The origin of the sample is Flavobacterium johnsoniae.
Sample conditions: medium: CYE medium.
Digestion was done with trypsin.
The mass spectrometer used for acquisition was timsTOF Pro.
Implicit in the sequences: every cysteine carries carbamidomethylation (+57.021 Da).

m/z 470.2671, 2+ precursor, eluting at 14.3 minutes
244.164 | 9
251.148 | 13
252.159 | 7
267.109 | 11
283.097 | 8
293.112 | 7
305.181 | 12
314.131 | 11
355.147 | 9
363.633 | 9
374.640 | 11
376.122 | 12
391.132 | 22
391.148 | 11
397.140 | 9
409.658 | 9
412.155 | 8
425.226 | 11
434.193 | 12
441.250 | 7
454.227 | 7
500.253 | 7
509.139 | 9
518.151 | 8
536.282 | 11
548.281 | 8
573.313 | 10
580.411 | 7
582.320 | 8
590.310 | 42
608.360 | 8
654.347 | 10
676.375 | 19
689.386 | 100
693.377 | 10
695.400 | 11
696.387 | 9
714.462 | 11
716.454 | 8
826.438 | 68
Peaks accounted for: 305.181 y3 +SAK; 590.310 y6 +EGV; 689.386 y7 +V; 826.438 y8 +H; 251.148 b2 +IH; 536.282 b5 +VEG
Peptide matches:
1) IHVEGVSAK [98%]
PTMs: none; Mass error: +1.2 ppm; Share of listed intensity explained: 42%; Precursor neutral mass: 938.520 Da; Specificity: one end was not made by the enzyme; Order taken from the database: E4-G5, S7-K9